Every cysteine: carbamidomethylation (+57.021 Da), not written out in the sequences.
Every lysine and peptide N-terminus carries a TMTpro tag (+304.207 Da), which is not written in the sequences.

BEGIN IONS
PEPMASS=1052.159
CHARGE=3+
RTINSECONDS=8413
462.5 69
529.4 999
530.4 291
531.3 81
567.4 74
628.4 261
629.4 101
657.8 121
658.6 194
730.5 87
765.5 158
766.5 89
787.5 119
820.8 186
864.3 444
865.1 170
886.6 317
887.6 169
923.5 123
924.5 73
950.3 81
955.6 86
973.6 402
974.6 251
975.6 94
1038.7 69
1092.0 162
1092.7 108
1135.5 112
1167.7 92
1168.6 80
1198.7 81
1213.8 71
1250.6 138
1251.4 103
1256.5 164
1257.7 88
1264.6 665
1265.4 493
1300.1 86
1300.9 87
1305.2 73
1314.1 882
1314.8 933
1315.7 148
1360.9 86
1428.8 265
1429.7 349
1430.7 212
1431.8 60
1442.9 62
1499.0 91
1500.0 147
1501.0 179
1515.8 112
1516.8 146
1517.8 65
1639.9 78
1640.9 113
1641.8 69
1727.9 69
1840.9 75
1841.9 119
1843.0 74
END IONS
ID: MMYGVSPWGDSPIDFEDSAHVPCPR (firm, 99%)
PTMs: only the fixed ones; Monoisotopic mass: 3153.4319 Da; Share of listed intensity explained: 72%; Bond coverage: 17 of 24; Taxon: Homo sapiens; Precursor neutral mass: 3153.455 Da; Residues the ladder does not order: M1-M2, P7-W8, P12-I13, S18-A19, P22-R25
Annotation:
y8²⁺	462.5
y4	529.4
y4 isotope	530.4
b2	567.4
y5	628.4
y5 isotope	629.4
b3	730.5
y6	765.5
y6 isotope	766.5
b4	787.5
y14²⁺	820.8
y15²⁺	864.3
b5	886.6
b5 isotope	887.6
y8	923.5
y8 isotope	924.5
y17²⁺	950.3
b6-H2O	955.6
b6	973.6
b6 isotope	974.6
y9	1038.7
y19²⁺	1092.0
y10	1167.7
y10 isotope	1168.6
b20²⁺	1264.6
b21²⁺	1314.1
y11	1314.8
y11 isotope	1315.7
b10	1428.8
y12	1429.7
y12 isotope	1430.7
b11	1515.8
y14	1639.9
b14	1840.9
y16	1841.9
y16 isotope	1843.0

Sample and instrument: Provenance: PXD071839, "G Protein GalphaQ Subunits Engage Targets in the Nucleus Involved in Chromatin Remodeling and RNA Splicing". The analysed material came from Homo sapiens. Sample conditions: strain: HEK293A; material: cells; extract: streptavidin pulldown of biotinylated proteins; multiplexed conditions: Galphaq(Q209L)-TurboID, Galphaq(wild type)-TurboID, TurboID-CaaX control. Protein cleavage by trypsin. Acquired on Orbitrap Fusion with CID. The fragment scans are low resolution (about ±0.5 m/z).